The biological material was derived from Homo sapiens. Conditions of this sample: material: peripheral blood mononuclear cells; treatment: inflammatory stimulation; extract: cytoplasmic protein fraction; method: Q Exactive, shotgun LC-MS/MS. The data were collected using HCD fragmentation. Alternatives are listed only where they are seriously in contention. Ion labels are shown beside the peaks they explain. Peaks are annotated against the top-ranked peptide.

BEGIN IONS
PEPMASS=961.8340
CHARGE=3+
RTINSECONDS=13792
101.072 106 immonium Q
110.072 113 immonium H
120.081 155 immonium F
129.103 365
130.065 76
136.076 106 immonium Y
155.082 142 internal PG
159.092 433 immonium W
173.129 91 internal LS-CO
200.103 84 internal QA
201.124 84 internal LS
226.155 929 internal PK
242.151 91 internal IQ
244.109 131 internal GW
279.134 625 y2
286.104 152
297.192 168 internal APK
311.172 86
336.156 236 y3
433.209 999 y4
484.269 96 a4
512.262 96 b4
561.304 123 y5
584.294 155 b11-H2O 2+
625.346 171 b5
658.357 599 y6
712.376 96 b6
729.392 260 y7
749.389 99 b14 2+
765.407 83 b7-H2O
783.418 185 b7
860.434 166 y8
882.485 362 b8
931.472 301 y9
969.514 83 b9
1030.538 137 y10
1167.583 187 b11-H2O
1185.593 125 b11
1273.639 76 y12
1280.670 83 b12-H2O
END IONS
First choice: LFNHLSAVSESIQALGWVAMAPKPGPY (confidence 99%)
Elemental formula: C134H203N33O36S | Precursor error: +0.4 ppm | Share of listed intensity explained: 92% | Bond coverage: 18 of 26 | Protein's organism: Homo sapiens | Neutral mass: 2882.480 Da | Order not shown by the fragments: L1-H4, E10-S11, I12-A14, G16-W17, P26-Y27